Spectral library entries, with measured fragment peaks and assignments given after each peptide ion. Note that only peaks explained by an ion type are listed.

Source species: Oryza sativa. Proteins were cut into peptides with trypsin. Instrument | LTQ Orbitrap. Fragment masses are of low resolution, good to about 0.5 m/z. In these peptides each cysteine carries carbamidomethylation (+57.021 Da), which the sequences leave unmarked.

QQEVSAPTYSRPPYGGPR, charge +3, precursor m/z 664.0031
[468.28,10.4] [b4-NH3+]
[555.24,3.1] [b5-NH3+]
[575.52,2.3] [y10++]
[625.27,3.8] [b6-H2O+]
[628.29,2.2] [y6-H2O+]
[643.31,2.6] [b6+]
[646.51,3.4] [y6+]
[674.49,13.5] [y12++]
[709.95,25.6] [y13++]
[743.36,10.9] [y7+]
[744.49,2.2] [y7+ M+1]
[753.42,100.0] [y14++]
[802.96,30.3] [y15++ or b14++]
[858.41,4.6] [y16-H2O++]
[867.49,41.8] [y16++]
[931.42,2.4] [y17++]
ID confidence: 0.99

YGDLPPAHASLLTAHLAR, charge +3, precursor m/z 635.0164
[336.11,14.7] [b3+]
[359.29,2.2] [y3+]
[421.19,11.2] [y12+++ or a4+]
[449.21,5.0] [b4+]
[485.79,7.8] [y14+++]
[496.38,2.0] [y4+]
[523.50,8.6] [y15+++]
[668.50,3.9] [y6+]
[679.50,11.1] [y13++]
[719.01,4.3] [y14-H2O++]
[727.86,100.0] [y14++]
[781.51,2.1] [y7+]
[784.58,14.4] [y15++]
[842.08,12.0] [y16++]
ID confidence: 0.99

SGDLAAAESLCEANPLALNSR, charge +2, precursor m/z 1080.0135
[489.37,25.5] [y4+]
[490.22,9.8] [y4+ M+1]
[560.42,27.0] [y5+]
[770.38,100.0] [y7+]
[884.47,71.7] [y8+]
[897.19,12.2] [b10-H2O+]
[955.41,13.5] [y9+]
[1186.36,19.0] [b12-H2O+]
[1187.55,13.7] [b12-H2O+ M+1]
[1244.62,20.5] [y11+]
[1245.59,14.9] [y11+ M+1]
[1257.51,16.9] [b13-H2O+]
[1389.41,97.4] [b14+]
[1390.42,64.2] [b14+ M+1]
[1444.54,15.3] [y13+]
[1445.50,15.8] [y13+ M+1]
[1573.54,15.9] [y14+]
[1599.50,24.0] [b16+]
[1644.46,10.7] [y15+]
[1652.61,19.8] [b17-H2O+]
[1653.53,10.2] [b17-H2O+ M+1]
[1670.70,63.8] [b17+]
[1671.72,23.1] [b17+ M+1]
[1783.52,53.7] [b18+]
[1784.41,22.9] [b18+ M+1]
[1897.53,33.3] [b19+]
[1984.60,12.4] [b20+]
ID confidence: 0.99

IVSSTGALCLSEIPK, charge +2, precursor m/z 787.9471
[244.22,18.2] [y2+]
[357.31,18.5] [y3+]
[486.35,12.3] [y4+]
[573.22,17.6] [y5+]
[681.87,14.2] [y13++]
[686.45,9.1] [y6+]
[711.34,7.8] [b8-H2O+]
[729.33,10.0] [b8+]
[778.73,27.0] [prec-H2O++]
[846.63,54.2] [y7+]
[959.22,25.1] [y8+]
[984.20,5.7] [b10-H2O+]
[1002.29,10.8] [b10+]
[1030.53,7.0] [y9+]
[1087.34,34.7] [y10+]
[1089.28,17.6] [b11+]
[1218.24,35.3] [b12+]
[1275.43,7.5] [y12+]
[1313.33,18.4] [b13-H2O+]
[1331.26,100.0] [b13+]
[1362.50,22.2] [y13+]
ID confidence: 0.99

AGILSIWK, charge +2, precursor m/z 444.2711
[147.24,4.8] [y1+]
[241.89,23.2] [b3+]
[327.16,14.8] [a4+]
[333.26,11.9] [y2+]
[355.07,18.9] [b4+]
[380.33,28.5] [y6++]
[414.32,2.9] [a5+]
[424.15,8.2] [b5-H2O+]
[435.46,12.0] [prec-H2O++]
[533.25,82.1] [y4+]
[537.44,8.2] [b6-H2O+]
[555.17,2.4] [b6+]
[628.36,4.5] [y5-H2O+]
[646.36,100.0] [y5+]
[713.46,2.9] [a7+]
[723.42,1.9] [b7-H2O+]
[741.25,13.4] [b7+]
[759.52,19.4] [y6+]
[816.55,2.6] [y7+]
ID confidence: 0.99